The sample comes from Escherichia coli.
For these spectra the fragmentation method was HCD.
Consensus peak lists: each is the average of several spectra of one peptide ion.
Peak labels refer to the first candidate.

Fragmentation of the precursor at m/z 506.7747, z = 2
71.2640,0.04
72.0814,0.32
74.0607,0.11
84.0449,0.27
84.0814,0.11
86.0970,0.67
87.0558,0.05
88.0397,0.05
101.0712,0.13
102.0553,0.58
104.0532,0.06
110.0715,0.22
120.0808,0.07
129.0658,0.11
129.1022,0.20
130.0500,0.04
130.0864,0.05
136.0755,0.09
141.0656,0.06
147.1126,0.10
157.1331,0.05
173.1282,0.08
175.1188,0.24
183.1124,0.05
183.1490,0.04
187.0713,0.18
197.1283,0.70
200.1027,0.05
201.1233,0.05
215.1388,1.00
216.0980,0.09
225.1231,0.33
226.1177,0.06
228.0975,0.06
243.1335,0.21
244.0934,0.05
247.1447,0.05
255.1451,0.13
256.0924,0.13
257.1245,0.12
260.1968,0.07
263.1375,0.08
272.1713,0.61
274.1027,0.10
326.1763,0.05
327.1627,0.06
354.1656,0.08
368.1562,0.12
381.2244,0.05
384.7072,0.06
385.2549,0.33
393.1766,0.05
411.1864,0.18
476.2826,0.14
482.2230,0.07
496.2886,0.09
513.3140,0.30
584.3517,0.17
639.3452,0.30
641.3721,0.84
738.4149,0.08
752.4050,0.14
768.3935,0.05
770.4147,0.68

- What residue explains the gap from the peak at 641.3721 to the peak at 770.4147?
  Delta = 129.0426; match: glutamate (E) (residue mass 129.0426).

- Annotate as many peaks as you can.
  84.0449: immonium E-H2O, 86.0970: immonium L/I, 101.0712: immonium Q, 102.0553: a1+, 129.0658: int. GA, 175.1188: y1+, 187.0713: int. EG, 200.1027: int. AQ, 215.1388: a2+, 225.1231: b2-H2O+, 243.1335: b2+, 255.1451: y2-NH3+, 257.1245: int. GAQ, 272.1713: y2+, 354.1656: b3-H2O+, 385.2549: y3+, 411.1864: b4-H2O+, 482.2230: b5-H2O+, 496.2886: y4-NH3+, 513.3140: y4+, 584.3517: y5+, 641.3721: y6+, 752.4050: y7-H2O+, 770.4147: y7+

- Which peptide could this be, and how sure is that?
  ELEGAQLPR
Conf.: almost certain
Competing matches: none

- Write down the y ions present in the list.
  y1, y2, y3, y4, y5, y6 and y7.

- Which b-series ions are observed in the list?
  b2.

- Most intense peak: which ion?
  Peak m/z 215.1388 -> a2+: the first 2 residues (EL), charge 1+, minus CO.

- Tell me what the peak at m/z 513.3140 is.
  The signal at m/z 513.3140 corresponds to y4+, namely the last 4 residues (QLPR), charge 1+.